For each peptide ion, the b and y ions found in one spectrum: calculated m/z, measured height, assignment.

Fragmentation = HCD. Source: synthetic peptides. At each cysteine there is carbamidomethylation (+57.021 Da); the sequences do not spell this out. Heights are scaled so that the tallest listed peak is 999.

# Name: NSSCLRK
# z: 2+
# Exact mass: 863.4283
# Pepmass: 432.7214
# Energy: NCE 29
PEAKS
MZ=147.113 | I=80 | assignment=y1
MZ=202.082 | I=338 | assignment=b2
MZ=288.668 | I=76 | assignment=y4 2+
MZ=289.114 | I=9 | assignment=b3
MZ=303.214 | I=77 | assignment=y2
MZ=332.184 | I=266 | assignment=y5 2+
MZ=359.669 | I=27 | assignment=b6 2+
MZ=375.700 | I=701 | assignment=y6 2+
MZ=416.298 | I=144 | assignment=y3
MZ=576.329 | I=396 | assignment=y4
MZ=663.361 | I=999 | assignment=y5
MZ=718.330 | I=44 | assignment=b6
MZ=750.393 | I=390 | assignment=y6

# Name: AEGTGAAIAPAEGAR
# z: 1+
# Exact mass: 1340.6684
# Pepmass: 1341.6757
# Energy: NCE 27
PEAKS
MZ=175.119 | I=165 | assignment=y1
MZ=303.178 | I=868 | assignment=y3
MZ=600.310 | I=154 | assignment=y6
MZ=671.336 | I=177 | assignment=b8
MZ=671.347 | I=177 | assignment=y7
MZ=742.373 | I=130 | assignment=b9
MZ=784.431 | I=75 | assignment=y8
MZ=983.527 | I=61 | assignment=y11
MZ=1141.596 | I=999 | assignment=y13
MZ=1167.564 | I=104 | assignment=b14

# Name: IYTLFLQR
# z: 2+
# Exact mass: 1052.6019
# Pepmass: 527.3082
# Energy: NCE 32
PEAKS
MZ=175.119 | I=66 | assignment=y1
MZ=277.155 | I=208 | assignment=b2
MZ=282.169 | I=7 | assignment=y4 2+
MZ=303.178 | I=46 | assignment=y2
MZ=338.711 | I=10 | assignment=y5 2+
MZ=378.202 | I=93 | assignment=b3
MZ=416.262 | I=128 | assignment=y3
MZ=491.286 | I=2 | assignment=b4
MZ=563.330 | I=409 | assignment=y4
MZ=638.355 | I=3 | assignment=b5
MZ=676.414 | I=251 | assignment=y5
MZ=777.462 | I=999 | assignment=y6
MZ=940.525 | I=213 | assignment=y7

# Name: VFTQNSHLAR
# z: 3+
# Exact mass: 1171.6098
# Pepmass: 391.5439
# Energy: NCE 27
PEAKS
MZ=175.119 | I=102 | assignment=y1
MZ=246.156 | I=143 | assignment=y2
MZ=247.144 | I=135 | assignment=b2
MZ=248.653 | I=36 | assignment=y4 2+
MZ=292.169 | I=34 | assignment=y5 2+
MZ=349.191 | I=71 | assignment=y6 2+
MZ=359.240 | I=182 | assignment=y3
MZ=413.220 | I=142 | assignment=y7 2+
MZ=463.744 | I=999 | assignment=y8 2+
MZ=464.238 | I=492 | assignment=b8 2+
MZ=496.299 | I=163 | assignment=y4
MZ=499.756 | I=70 | assignment=b9 2+
MZ=537.278 | I=407 | assignment=y9 2+
MZ=583.331 | I=242 | assignment=y5
MZ=697.374 | I=703 | assignment=y6
MZ=825.433 | I=195 | assignment=y7
MZ=926.480 | I=30 | assignment=y8
MZ=927.468 | I=18 | assignment=b8

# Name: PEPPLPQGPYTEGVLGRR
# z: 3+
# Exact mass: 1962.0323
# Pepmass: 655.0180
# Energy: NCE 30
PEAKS
MZ=175.119 | I=170 | assignment=y1
MZ=227.103 | I=443 | assignment=b2
MZ=324.155 | I=55 | assignment=b3
MZ=329.211 | I=51 | assignment=y6 2+
MZ=421.208 | I=24 | assignment=b4
MZ=534.292 | I=28 | assignment=b5
MZ=574.315 | I=43 | assignment=y10 2+
MZ=602.825 | I=88 | assignment=y11 2+
MZ=657.415 | I=34 | assignment=y6
MZ=666.855 | I=48 | assignment=y12 2+
MZ=715.381 | I=992 | assignment=y13 2+
MZ=771.923 | I=170 | assignment=y14 2+
MZ=820.449 | I=716 | assignment=y15 2+
MZ=868.976 | I=999 | assignment=y16 2+
MZ=933.497 | I=61 | assignment=y17 2+

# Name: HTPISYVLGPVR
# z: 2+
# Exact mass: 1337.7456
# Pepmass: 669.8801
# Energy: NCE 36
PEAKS
MZ=175.119 | I=81 | assignment=y1
MZ=239.114 | I=799 | assignment=b2
MZ=274.187 | I=2 | assignment=y2
MZ=336.167 | I=2 | assignment=b3
MZ=350.177 | I=24 | assignment=b6 2+
MZ=371.240 | I=24 | assignment=y3
MZ=428.262 | I=81 | assignment=y4
MZ=449.251 | I=2 | assignment=b4
MZ=536.283 | I=2 | assignment=b5
MZ=541.346 | I=76 | assignment=y5
MZ=550.827 | I=10 | assignment=y10 2+
MZ=601.351 | I=3 | assignment=y11 2+
MZ=640.414 | I=58 | assignment=y6
MZ=798.414 | I=1 | assignment=b7
MZ=803.477 | I=62 | assignment=y7
MZ=890.509 | I=188 | assignment=y8
MZ=1003.594 | I=74 | assignment=y9
MZ=1100.646 | I=999 | assignment=y10
MZ=1201.694 | I=60 | assignment=y11

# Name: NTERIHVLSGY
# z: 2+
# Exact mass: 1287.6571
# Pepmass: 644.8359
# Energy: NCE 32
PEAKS
MZ=182.081 | I=551 | assignment=y1
MZ=239.103 | I=194 | assignment=y2
MZ=326.135 | I=112 | assignment=y3
MZ=376.196 | I=999 | assignment=b6 2+
MZ=425.730 | I=390 | assignment=b7 2+
MZ=439.219 | I=87 | assignment=y4
MZ=482.272 | I=79 | assignment=b8 2+
MZ=501.242 | I=101 | assignment=b4
MZ=525.788 | I=102 | assignment=b9 2+
MZ=614.326 | I=206 | assignment=b5
MZ=751.385 | I=615 | assignment=b6
MZ=850.453 | I=280 | assignment=b7
MZ=963.537 | I=91 | assignment=b8

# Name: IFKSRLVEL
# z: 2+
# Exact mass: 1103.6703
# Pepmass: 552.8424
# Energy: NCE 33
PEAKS
MZ=132.102 | I=108 | assignment=y1
MZ=261.160 | I=75 | assignment=b2
MZ=316.698 | I=20 | assignment=b5 2+
MZ=373.240 | I=21 | assignment=b6 2+
MZ=422.766 | I=180 | assignment=y7 2+
MZ=422.774 | I=180 | assignment=b7 2+
MZ=473.297 | I=43 | assignment=y4
MZ=487.295 | I=113 | assignment=b8 2+
MZ=496.300 | I=269 | assignment=y8 2+
MZ=629.398 | I=33 | assignment=y5
MZ=632.388 | I=46 | assignment=b5
MZ=716.430 | I=502 | assignment=y6
MZ=745.472 | I=22 | assignment=b6
MZ=844.525 | I=999 | assignment=y7
MZ=844.540 | I=999 | assignment=b7
MZ=973.583 | I=91 | assignment=b8
MZ=991.594 | I=420 | assignment=y8

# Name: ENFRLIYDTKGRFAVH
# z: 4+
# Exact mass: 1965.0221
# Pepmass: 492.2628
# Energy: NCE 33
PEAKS
MZ=156.077 | I=999 | assignment=y1
MZ=244.093 | I=18 | assignment=b2
MZ=255.145 | I=76 | assignment=y2
MZ=274.135 | I=13 | assignment=b4 2+
MZ=305.843 | I=149 | assignment=y8 3+
MZ=326.182 | I=12 | assignment=y3
MZ=330.677 | I=10 | assignment=b5 2+
MZ=343.690 | I=90 | assignment=y6 2+
MZ=344.186 | I=46 | assignment=y9 3+
MZ=398.540 | I=64 | assignment=y10 3+
MZ=407.738 | I=148 | assignment=y7 2+
MZ=458.262 | I=527 | assignment=y8 2+
MZ=473.251 | I=14 | assignment=y4
MZ=515.775 | I=328 | assignment=y9 2+
MZ=525.963 | I=43 | assignment=y13 3+
MZ=547.262 | I=85 | assignment=b4
MZ=574.986 | I=144 | assignment=y14 3+
MZ=597.307 | I=533 | assignment=y10 2+
MZ=613.000 | I=90 | assignment=y15 3+
MZ=629.352 | I=10 | assignment=y5
MZ=653.849 | I=37 | assignment=y11 2+
MZ=660.346 | I=111 | assignment=b5
MZ=669.346 | I=21 | assignment=b11 2+
MZ=686.373 | I=183 | assignment=y6
MZ=710.391 | I=17 | assignment=y12 2+
MZ=773.430 | I=61 | assignment=b6
MZ=814.468 | I=61 | assignment=y7
MZ=915.516 | I=39 | assignment=y8
MZ=1030.543 | I=24 | assignment=y9
MZ=1051.521 | I=19 | assignment=b8
MZ=1193.606 | I=7 | assignment=y10

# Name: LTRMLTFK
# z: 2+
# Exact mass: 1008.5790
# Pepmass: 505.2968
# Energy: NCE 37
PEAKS
MZ=147.113 | I=999 | assignment=y1
MZ=215.139 | I=64 | assignment=b2
MZ=251.644 | I=15 | assignment=b4 2+
MZ=294.181 | I=528 | assignment=y2
MZ=358.710 | I=30 | assignment=b6 2+
MZ=371.240 | I=281 | assignment=b3
MZ=395.229 | I=120 | assignment=y3
MZ=448.755 | I=27 | assignment=y7 2+
MZ=502.281 | I=242 | assignment=b4
MZ=508.313 | I=30 | assignment=y4
MZ=615.365 | I=339 | assignment=b5
MZ=639.353 | I=51 | assignment=y5
MZ=716.412 | I=656 | assignment=b6
MZ=795.455 | I=82 | assignment=y6
MZ=863.481 | I=204 | assignment=b7
MZ=896.502 | I=109 | assignment=y7

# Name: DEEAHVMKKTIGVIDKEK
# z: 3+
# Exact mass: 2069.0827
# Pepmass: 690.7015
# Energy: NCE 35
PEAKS
MZ=147.113 | I=911 | assignment=y1
MZ=245.077 | I=999 | assignment=b2
MZ=260.142 | I=104 | assignment=y4 2+
MZ=276.155 | I=282 | assignment=y2
MZ=374.119 | I=438 | assignment=b3
MZ=404.250 | I=449 | assignment=y3
MZ=445.157 | I=84 | assignment=b4
MZ=519.277 | I=291 | assignment=y4
MZ=534.761 | I=304 | assignment=b9 2+
MZ=565.843 | I=85 | assignment=y10 2+
MZ=582.215 | I=574 | assignment=b5
MZ=585.285 | I=283 | assignment=b10 2+
MZ=632.361 | I=301 | assignment=y5
MZ=641.827 | I=127 | assignment=b11 2+
MZ=670.337 | I=146 | assignment=b12 2+
MZ=681.284 | I=533 | assignment=b6
MZ=695.410 | I=121 | assignment=y12 2+
MZ=731.430 | I=156 | assignment=y6
MZ=744.945 | I=131 | assignment=y13 2+
MZ=788.451 | I=799 | assignment=y7
MZ=812.324 | I=213 | assignment=b7
MZ=813.474 | I=224 | assignment=y14 2+
MZ=848.993 | I=106 | assignment=y15 2+
MZ=901.535 | I=291 | assignment=y8
MZ=1002.583 | I=317 | assignment=y9
MZ=1130.678 | I=85 | assignment=y10

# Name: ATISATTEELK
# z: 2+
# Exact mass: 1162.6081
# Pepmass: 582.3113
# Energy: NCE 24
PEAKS
MZ=147.113 | I=170 | assignment=y1
MZ=173.092 | I=363 | assignment=b2
MZ=260.197 | I=75 | assignment=y2
MZ=286.176 | I=46 | assignment=b3
MZ=373.208 | I=159 | assignment=b4
MZ=444.245 | I=66 | assignment=b5
MZ=496.269 | I=568 | assignment=y9 2+
MZ=518.282 | I=147 | assignment=y4
MZ=546.793 | I=73 | assignment=y10 2+
MZ=619.330 | I=137 | assignment=y5
MZ=720.377 | I=458 | assignment=y6
MZ=791.415 | I=417 | assignment=y7
MZ=878.447 | I=999 | assignment=y8
MZ=991.531 | I=309 | assignment=y9

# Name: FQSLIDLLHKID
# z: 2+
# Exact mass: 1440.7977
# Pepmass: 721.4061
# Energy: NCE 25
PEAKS
MZ=247.129 | I=234 | assignment=y2
MZ=276.134 | I=850 | assignment=b2
MZ=583.843 | I=380 | assignment=y10 2+
MZ=598.345 | I=407 | assignment=b10 2+
MZ=654.887 | I=999 | assignment=b11 2+
MZ=853.478 | I=304 | assignment=y7
MZ=966.562 | I=408 | assignment=y8
MZ=1067.588 | I=357 | assignment=b9
MZ=1166.678 | I=954 | assignment=y10